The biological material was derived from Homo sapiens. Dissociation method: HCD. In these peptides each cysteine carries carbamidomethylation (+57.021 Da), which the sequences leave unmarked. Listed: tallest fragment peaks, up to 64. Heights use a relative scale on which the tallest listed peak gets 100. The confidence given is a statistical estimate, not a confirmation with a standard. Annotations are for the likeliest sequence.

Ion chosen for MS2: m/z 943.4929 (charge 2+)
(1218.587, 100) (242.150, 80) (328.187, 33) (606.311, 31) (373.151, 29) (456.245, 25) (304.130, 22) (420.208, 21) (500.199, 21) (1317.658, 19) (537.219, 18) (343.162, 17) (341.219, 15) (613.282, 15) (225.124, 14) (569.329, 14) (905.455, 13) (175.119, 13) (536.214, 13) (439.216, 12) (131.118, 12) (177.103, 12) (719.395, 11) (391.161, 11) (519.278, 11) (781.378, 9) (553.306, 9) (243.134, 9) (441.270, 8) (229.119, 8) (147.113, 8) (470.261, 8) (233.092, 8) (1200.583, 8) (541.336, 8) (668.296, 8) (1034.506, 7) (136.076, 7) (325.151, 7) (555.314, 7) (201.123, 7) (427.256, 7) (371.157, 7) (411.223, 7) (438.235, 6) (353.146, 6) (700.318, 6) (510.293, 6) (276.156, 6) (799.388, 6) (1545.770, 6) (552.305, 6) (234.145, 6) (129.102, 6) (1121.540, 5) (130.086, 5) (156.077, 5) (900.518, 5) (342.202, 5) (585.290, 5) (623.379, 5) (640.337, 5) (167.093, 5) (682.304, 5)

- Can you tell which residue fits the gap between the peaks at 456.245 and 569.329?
  They sit 113.084 apart, and that matches leucine or isoleucine (L/I) (residue mass 113.084).

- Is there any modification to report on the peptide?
  Yes. Reportable: deamidation on Q9.

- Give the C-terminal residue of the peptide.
  Residue: lysine (K).

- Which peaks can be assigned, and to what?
  147.113 = y1 +K; 234.145 = y2 +S; 420.208 = y4 +GE; 519.278 = y5 +V; 606.311 = y6 +S; 719.395 = y7 +I; 905.455 = y9 +GE; 1034.506 = y10 +Q(deam); 1121.540 = y11 +S; 1218.587 = y12 +P; 1317.658 = y13 +V; 1545.770 = y15 +DI; 242.150 = b2 +LQ; 341.219 = b3 +V; 456.245 = b4 +D; 569.329 = b5 +I; 129.102 = y1-H2O; 130.086 = y1-NH3; 1200.583 = y12-H2O; 225.124 = b2-NH3; 438.235 = b4-H2O; 439.216 = b4-NH3; 552.305 = b5-NH3; 541.336 = a5; 201.123 = IS internal; 229.119 = DI internal; 243.134 = EI internal; 328.187 = VDI internal; 343.162 = QVD internal; 371.157 = PSQ(deam)G internal; 427.256 = VDIV internal; 500.199 = PSQ(deam)GE internal; 613.282 = PSQ(deam)GEI internal

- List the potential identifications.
  LQVDIVPSQ(deam)GEISVGESK
Estimated probability: 0.99